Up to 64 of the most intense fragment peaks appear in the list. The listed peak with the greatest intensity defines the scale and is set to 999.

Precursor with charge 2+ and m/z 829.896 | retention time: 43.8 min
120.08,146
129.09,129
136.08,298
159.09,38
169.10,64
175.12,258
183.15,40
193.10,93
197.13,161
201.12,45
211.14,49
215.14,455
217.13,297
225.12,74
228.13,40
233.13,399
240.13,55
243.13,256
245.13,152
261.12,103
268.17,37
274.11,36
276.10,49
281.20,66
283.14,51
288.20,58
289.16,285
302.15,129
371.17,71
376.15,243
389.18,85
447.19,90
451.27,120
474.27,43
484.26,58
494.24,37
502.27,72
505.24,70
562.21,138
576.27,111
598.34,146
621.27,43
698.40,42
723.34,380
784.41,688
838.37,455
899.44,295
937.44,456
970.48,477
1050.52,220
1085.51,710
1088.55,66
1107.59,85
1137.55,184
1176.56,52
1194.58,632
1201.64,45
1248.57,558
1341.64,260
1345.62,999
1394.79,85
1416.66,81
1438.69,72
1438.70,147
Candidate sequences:
1. GYPFGSLVDFATDNR [almost certain, 99%]
Theoretical neutral mass: 1657.7736 Da
Intensity explained: 36%
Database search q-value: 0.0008
Observed mass: 1657.777 Da
Residues whose order the peaks leave open: G1-Y2, T12-D13
Peak annotations:
175.12 → y1 +R
289.16 → y2 +N
505.24 → y4 +TD
576.27 → y5 +A
723.34 → y6 +F
838.37 → y7 +D
937.44 → y8 +V
1050.52 → y9 +L
1137.55 → y10 +S
1194.58 → y11 +G
1341.64 → y12 +F
1438.70 → y13 +P
1176.56 → y11-H2O
193.10 → a2
302.15 → int(PFG)
389.18 → int(PFGS)
502.27 → int(PFGSL)
120.08 → Imm-F
136.08 → Imm-Y

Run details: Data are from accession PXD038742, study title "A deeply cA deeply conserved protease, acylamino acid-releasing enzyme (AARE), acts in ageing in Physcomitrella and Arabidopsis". Recorded for this sample: organism: Physcomitrella patens. Enzyme: trypsin. Instrument used: Q Exactive.